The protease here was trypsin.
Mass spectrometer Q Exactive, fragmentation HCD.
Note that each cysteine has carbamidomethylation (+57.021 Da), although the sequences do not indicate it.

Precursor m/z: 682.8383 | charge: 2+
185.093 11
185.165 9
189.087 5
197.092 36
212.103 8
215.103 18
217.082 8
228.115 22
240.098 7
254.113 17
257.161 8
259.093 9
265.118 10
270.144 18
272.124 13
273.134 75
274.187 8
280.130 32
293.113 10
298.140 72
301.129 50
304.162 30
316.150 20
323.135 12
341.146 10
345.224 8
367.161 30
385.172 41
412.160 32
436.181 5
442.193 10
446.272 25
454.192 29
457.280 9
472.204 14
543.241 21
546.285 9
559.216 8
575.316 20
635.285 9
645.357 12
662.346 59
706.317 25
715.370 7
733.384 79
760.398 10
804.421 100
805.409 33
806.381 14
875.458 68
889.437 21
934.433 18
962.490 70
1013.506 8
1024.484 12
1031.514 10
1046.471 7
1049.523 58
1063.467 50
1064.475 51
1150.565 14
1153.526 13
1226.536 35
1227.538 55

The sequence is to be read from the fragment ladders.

The precursor at m/z 682.8383, charge 2+, has a neutral mass of 1363.662 Da.

y ladder, starting at 19.018 for water plus a proton, read from the C-terminus:
y2 274.187: +255.169 = a gap (could be R + V, in either order)
y3 345.224: +71.037 = A
y4 446.272: +101.048 = T
y5 575.316: +129.044 = E
y6 662.346: +87.030 = S
y7 733.384: +71.038 = A
y8 804.421: +71.037 = A
y9 875.458: +71.037 = A
y10 962.490: +87.032 = S
y11 1049.523: +87.033 = S
y12 1150.565: +101.042 = T
Gap from the last y ion to MH+: 214.10 = a gap (could be D + V, in either order)

From the N-terminus, the b series, with one proton (1.007) as its origin:
b2 215.103: +214.096 = a gap (could be D + V, in either order)
b3 316.150: +101.047 = T

That gives (214.096 Da)TSSAAASETA(255.169 Da); these steps do not settle the rest.

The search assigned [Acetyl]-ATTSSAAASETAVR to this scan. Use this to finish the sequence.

The gap of 214.096 is [Acetyl]-AT, calculated 214.095.
The gap of 255.169 is VR, calculated 255.170.
Its calculated mass is 1363.658 Da, and the precursor gives 1363.662.

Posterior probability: 99%
Annotation: int TS (189.09), b2-18 (197.09), b2 (215.10), int SE (217.08), y2-17 (257.16), y2 (274.19), b3-18 (298.14), b3 (316.15), y3 (345.22), b4-18 (385.17), y4 (446.27), b5-18 (472.20), b6-18 (543.24), y5 (575.32), y6 (662.35), y7-18 (715.37), y7 (733.38), y8 (804.42), y9 (875.46), y10 (962.49), y11-18 (1031.51), y11 (1049.52), y12 (1150.57)
Apparently also in the isolation window: HYEEVAAMEER, 2+, precursor 682.30. Ions: b2 (301.13), y2 (304.16), b4 (559.22), y5 (635.29), y6 (706.32), y8 (934.43), y9 (1063.47), y10 (1226.54)